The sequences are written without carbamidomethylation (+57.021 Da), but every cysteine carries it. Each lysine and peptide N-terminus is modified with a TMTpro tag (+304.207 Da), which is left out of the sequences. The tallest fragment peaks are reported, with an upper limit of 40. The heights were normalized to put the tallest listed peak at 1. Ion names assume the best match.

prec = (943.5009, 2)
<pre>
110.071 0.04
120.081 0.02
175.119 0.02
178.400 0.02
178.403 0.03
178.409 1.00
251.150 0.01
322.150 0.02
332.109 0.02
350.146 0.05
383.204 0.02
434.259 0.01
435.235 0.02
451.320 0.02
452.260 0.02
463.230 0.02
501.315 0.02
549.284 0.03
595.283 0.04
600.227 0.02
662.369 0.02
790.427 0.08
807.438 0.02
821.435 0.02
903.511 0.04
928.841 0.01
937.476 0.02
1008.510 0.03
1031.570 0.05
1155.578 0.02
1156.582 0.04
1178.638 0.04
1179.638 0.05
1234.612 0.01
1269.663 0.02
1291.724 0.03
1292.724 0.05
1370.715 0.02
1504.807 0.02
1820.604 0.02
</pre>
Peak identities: y3 383.204 | y5 595.283 | b1 434.259 | b2 549.284 | b3 662.369 | b4 790.427 | b5 903.511 | b6 1031.570 | b7 1178.638 | b8 1291.724 | internal PDH 350.146 | internal LPDH 463.230 | imm H 110.071 | imm F 120.081 | b7 13C 1179.638
Leading candidate: EDIQIQFLPDHIN 99%
Mods: only the fixed ones
Precursor mass error: -1.8 ppm
Share of listed intensity explained: 26%
Backbone bonds with an ion: 9 of 12
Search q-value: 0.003
Precursor neutral mass: 1884.987 Da
Termini: one end was not made by the enzyme
Residues whose order the peaks leave open: P9-D10, H11-N13

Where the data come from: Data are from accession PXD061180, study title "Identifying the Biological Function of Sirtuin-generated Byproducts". The sample comes from Homo sapiens. Sample details: strain: HCT116; material: cell lysate; extract: soluble fraction after 48-58 °C heat gradient; multiplexed treatments: water control, O-acetyl-ADP-ribose, ADP-ribose, nicotinamide, NAD, AMP (1 mM each). Proteins were cut into peptides with trypsin. Instrument = Orbitrap Fusion Lumos; fragmentation = HCD.